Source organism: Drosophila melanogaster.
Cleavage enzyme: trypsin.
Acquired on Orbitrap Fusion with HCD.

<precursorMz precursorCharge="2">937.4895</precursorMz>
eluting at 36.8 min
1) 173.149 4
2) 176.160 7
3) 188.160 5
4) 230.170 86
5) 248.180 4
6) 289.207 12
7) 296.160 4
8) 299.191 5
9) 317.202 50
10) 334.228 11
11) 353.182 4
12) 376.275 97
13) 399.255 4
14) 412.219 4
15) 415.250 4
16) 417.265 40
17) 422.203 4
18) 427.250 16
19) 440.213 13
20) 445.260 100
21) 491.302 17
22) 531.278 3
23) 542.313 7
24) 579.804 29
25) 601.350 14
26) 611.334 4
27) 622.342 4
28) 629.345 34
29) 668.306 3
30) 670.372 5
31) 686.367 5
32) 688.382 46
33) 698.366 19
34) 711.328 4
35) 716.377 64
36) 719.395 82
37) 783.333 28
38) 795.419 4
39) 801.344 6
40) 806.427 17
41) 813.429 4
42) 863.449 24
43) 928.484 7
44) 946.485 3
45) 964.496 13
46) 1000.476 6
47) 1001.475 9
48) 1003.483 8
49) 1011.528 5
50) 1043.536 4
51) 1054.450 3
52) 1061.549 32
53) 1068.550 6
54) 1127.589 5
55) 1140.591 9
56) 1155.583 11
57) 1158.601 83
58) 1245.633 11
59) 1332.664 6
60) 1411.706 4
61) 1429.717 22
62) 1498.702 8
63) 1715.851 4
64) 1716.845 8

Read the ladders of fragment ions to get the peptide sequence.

The precursor appears at m/z 937.4895 with charge 2+; its neutral mass is 1872.964 Da.

The y-ion series, read from the C-terminus, with a start of 19.018 (water plus a proton):
y1 376.275: +357.257 = K(+229.16)
y2 491.302: +115.027 = D
y3 622.342: +131.040 = M
y4 719.395: +97.053 = P
y5 806.427: +87.032 = S
y6 863.449: +57.022 = G
y7 964.496: +101.047 = T
y8 1061.549: +97.053 = P
y9 1158.601: +97.052 = P
y10 1245.633: +87.032 = S
y11 1332.664: +87.031 = S
y12 1429.717: +97.053 = P
Step from the last y ion to MH+: 444.25 = tentatively N + T, or Q + S, after taking off the terminal +229.16, order unknown

From a start of one proton (1.007), the b ions read from the N-terminal end:
b1 317.202: +316.195 = S with the terminal +229.16
b2 445.260: +128.058 = Q
b3 542.313: +97.053 = P
b4 629.345: +87.032 = S
b5 716.377: +87.032 = S
b6 813.429: +97.052 = P
b8 1011.528: +198.099 = tentatively P + T, order unknown
b9 1068.550: +57.022 = G
b10 1155.583: +87.033 = S
b? 1498.702: +343.119 = a gap of unknown composition
From the end of the b ladder to the whole peptide (MH+, less water): 357.26 = K(+229.16)

[TMT6plex]-SQPSSPPTGSPMDK[TMT6plex] matches; calculated mass 1872.966 Da.

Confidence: 99%
Peak assignments: 230.170 intact tag, 289.207 a1, 296.160 int. PPT, 317.202 b1, 353.182 int. PPTG, 376.275 y1, 417.265 a2, 427.250 b2-H2O, 440.213 int. PPTGS, 445.260 b2, 491.302 y2, 531.278 y8++, 542.313 b3, 579.804 y9++, 601.350 a4, 611.334 b4-H2O, 622.342 y3, 629.345 b4, 688.382 a5, 698.366 b5-H2O, 716.377 b5, 719.395 y4, 795.419 b6-H2O, 806.427 y5, 813.429 b6, 863.449 y6, 928.484 p-H2O++, 946.485 y7-H2O, 964.496 y7, 1011.528 b8, 1043.536 y8-H2O, 1061.549 y8, 1068.550 b9, 1127.589 a10, 1140.591 y9-H2O, 1155.583 b10, 1158.601 y9, 1245.633 y10, 1332.664 y11, 1411.706 y12-H2O, 1429.717 y12, 1498.702 b13